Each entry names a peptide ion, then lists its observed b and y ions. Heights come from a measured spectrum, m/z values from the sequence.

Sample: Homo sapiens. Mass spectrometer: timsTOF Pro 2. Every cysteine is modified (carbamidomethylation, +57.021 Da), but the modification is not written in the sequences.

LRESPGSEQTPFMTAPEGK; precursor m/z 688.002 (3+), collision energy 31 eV
364.190 : 409 "b7++"
399.235 : 674 "b3+"
430.230 : 566 "y4+"
486.267 : 518 "b4+"
489.242 : 289 "y9++"
501.267 : 120 "y5+"
539.766 : 518 "y10++"
543.265 : 999 "b10++"
602.314 : 277 "y6+"
640.341 : 541 "b6+"
733.355 : 144 "y7+"
856.416 : 301 "b8+"
880.423 : 626 "y8+"
896.907 : 144 "y17++"
977.476 : 265 "y9+"
984.474 : 132 "b9+"
1078.524 : 132 "y10+"
1085.522 : 120 "b10+"

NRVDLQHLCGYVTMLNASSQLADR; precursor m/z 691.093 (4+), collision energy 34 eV
361.183 : 362 "y3+"
474.267 : 379 "y4+"
485.247 : 465 "b4+"
488.770 : 999 "b8++"
568.785 : 448 "b9++"
597.296 : 964 "b10++"
602.326 : 172 "y5+"
678.828 : 465 "b11++"
689.358 : 172 "y6+"
726.389 : 172 "b6+"
728.362 : 620 "b12++"
776.390 : 930 "y7+"
778.886 : 827 "b13++"
844.406 : 362 "b14++"
847.427 : 379 "y8+"
863.448 : 706 "b7+"
961.470 : 740 "y9+"
976.532 : 172 "b8+"
993.488 : 172 "b17++"
1405.710 : 172 "y13+"
1455.716 : 362 "b12+"

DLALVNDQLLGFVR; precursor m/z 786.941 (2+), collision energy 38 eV
229.118 : 752 "b2+"
300.155 : 999 "b3+"
413.239 : 811 "b4+"
421.256 : 732 "y3+"
478.277 : 594 "y4+"
512.308 : 386 "b5+"
591.361 : 495 "y5+"
704.445 : 336 "y6+"
832.504 : 860 "y7+"
947.531 : 356 "y8+"
982.520 : 524 "b9+"
1061.574 : 514 "y9+"
1152.626 : 99 "b11+"
1160.642 : 613 "y10+"
1273.726 : 247 "y11+"
1344.763 : 99 "y12+"

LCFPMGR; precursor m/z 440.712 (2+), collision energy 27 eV
274.122 : 446 "b2+"
363.181 : 268 "y3+"
460.234 : 963 "y4+"
607.302 : 999 "y5+"
767.333 : 482 "y6+"

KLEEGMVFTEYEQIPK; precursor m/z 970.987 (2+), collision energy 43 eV
500.271 : 756 "b4+"
614.351 : 162 "y5+"
688.333 : 270 "b6+"
1007.504 : 135 "y8+"
1164.561 : 162 "b10+"
1253.641 : 999 "y10+"
1327.624 : 432 "b11+"
1699.788 : 149 "y14+"

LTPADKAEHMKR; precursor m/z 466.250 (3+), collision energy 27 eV
450.248 : 775 "y7++"
507.761 : 999 "y8++"
543.280 : 500 "y9++"
571.313 : 97 "y4+"
591.806 : 432 "y10++"
771.393 : 157 "y6+"
1014.515 : 186 "y8+"

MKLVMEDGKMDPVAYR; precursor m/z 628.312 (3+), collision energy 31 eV
260.143 : 277 "b2+"
338.182 : 114 "y2+"
373.227 : 302 "b3+"
409.219 : 252 "y3+"
472.295 : 183 "b4+"
490.255 : 257 "y8++"
508.288 : 49 "y4+"
518.766 : 208 "y9++"
576.279 : 440 "y10++"
603.336 : 59 "b5+"
605.341 : 999 "y5+"
640.801 : 232 "y11++"
706.321 : 287 "y12++"
720.367 : 139 "y6+"
732.378 : 228 "b6+"
755.855 : 228 "y13++"
812.397 : 267 "y14++"
847.405 : 267 "b7+"
851.408 : 188 "y7+"
876.445 : 228 "y15++"
904.427 : 203 "b8+"
1032.522 : 242 "b9+"
1036.524 : 272 "y9+"
1280.594 : 59 "y11+"

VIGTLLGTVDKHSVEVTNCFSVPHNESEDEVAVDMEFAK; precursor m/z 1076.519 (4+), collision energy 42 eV
597.397 : 950 "b6+"
661.377 : 410 "b13++"
775.433 : 377 "b15++"
824.967 : 999 "b16++"
856.870 : 966 "y15++"
973.925 : 852 "y17++"
1023.460 : 377 "y18++"
1179.112 : 164 "b22++"
1253.572 : 410 "y11+"
1353.189 : 934 "b25++"
1491.660 : 737 "y26++"

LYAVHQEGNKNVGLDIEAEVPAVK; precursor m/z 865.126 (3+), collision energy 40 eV
246.181 : 999 "y2+"
277.155 : 553 "b2+"
317.218 : 255 "y3+"
348.192 : 648 "b3+"
414.271 : 393 "y4+"
513.340 : 414 "y5+"
584.319 : 340 "b5+"
627.815 : 500 "b11++"
642.382 : 436 "y6+"
670.377 : 414 "y13++"
677.349 : 266 "b12++"
713.419 : 436 "y7+"
791.446 : 351 "y15++"
819.915 : 361 "b15++"
842.462 : 298 "y8+"
876.457 : 319 "b16++"
940.979 : 531 "b17++"
955.546 : 223 "y9+"
1012.485 : 213 "b9+"
1070.573 : 287 "y10+"
1090.553 : 213 "b20++"
1159.111 : 531 "y22++"
1183.657 : 106 "y11+"
1240.643 : 617 "y23++"
1240.678 : 117 "y12+"
1353.691 : 563 "b12+"
1410.712 : 287 "b13+"
1523.797 : 106 "b14+"

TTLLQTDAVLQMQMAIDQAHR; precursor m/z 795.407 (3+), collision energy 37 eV
312.178 : 274 "y2+"
316.187 : 989 "b3+"
383.215 : 460 "y3+"
405.714 : 480 "y7++"
429.271 : 372 "b4+"
511.274 : 304 "y4+"
600.784 : 421 "y10++"
626.300 : 401 "y5+"
658.377 : 245 "b6+"
664.814 : 401 "y11++"
721.356 : 617 "y12++"
739.385 : 206 "y6+"
810.422 : 274 "y7+"
844.441 : 676 "b8+"
863.922 : 999 "y15++"
914.446 : 392 "y16++"
941.462 : 666 "y8+"
943.509 : 108 "b9+"
978.475 : 421 "y17++"
1035.017 : 774 "y18++"
1069.521 : 245 "y9+"
1091.559 : 500 "y19++"
1200.561 : 441 "y10+"
1328.620 : 225 "y11+"
1441.704 : 382 "y12+"
1443.751 : 196 "b13+"
1540.772 : 353 "y13+"

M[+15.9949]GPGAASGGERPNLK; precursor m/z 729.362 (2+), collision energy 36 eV
359.138 : 159 "b4+"
430.175 : 622 "b5+"
471.293 : 999 "y4+"
588.245 : 941 "b7+"
627.394 : 290 "y5+"
870.479 : 174 "y8+"
957.511 : 521 "y9+"
1028.548 : 579 "y10+"
1156.607 : 825 "y12+"
1253.660 : 145 "y13+"